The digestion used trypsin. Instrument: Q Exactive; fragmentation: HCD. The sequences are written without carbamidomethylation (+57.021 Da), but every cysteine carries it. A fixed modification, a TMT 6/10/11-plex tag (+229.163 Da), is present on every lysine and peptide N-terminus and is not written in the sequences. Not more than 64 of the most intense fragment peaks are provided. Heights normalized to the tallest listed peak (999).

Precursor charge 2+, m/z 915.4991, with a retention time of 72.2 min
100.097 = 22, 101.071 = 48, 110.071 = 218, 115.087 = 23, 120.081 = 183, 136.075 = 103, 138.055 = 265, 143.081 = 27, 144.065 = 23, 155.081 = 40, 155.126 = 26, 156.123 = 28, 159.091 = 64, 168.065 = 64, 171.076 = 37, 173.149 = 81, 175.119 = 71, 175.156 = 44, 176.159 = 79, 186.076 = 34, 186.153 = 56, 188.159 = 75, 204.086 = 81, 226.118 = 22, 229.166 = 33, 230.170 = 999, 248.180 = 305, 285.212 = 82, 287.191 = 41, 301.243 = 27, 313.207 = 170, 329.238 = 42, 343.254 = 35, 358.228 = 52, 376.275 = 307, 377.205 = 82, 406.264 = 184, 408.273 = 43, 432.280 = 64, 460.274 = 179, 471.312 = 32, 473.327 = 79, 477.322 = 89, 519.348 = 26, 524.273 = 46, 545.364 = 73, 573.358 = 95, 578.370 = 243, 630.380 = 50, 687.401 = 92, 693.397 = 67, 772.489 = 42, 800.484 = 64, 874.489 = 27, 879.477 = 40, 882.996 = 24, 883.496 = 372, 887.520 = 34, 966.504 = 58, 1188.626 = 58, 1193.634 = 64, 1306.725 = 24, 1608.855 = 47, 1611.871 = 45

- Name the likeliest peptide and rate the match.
  M(ox)FIGGLSWDTTK (prob. 0.99)

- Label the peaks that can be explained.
  376.275: y1
477.322: y2
578.370: y3
693.397: y4
879.477: y5
966.504: y6
1193.634: y9
1306.725: y10
377.205: b1
524.273: b2
460.274: b2-CH4SO
573.358: b3-CH4SO
630.380: b4-CH4SO
687.401: b5-CH4SO
800.484: b6-CH4SO
887.520: b7-CH4SO
1188.626: b9-CH4SO
883.496: p-CH4SO++
120.081: imm F
159.091: imm W
230.170: intact tag

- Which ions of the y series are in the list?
  y1, y2, y3, y4, y5, y6, y9 and y10.

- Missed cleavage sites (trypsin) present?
  Missed cleavages: none.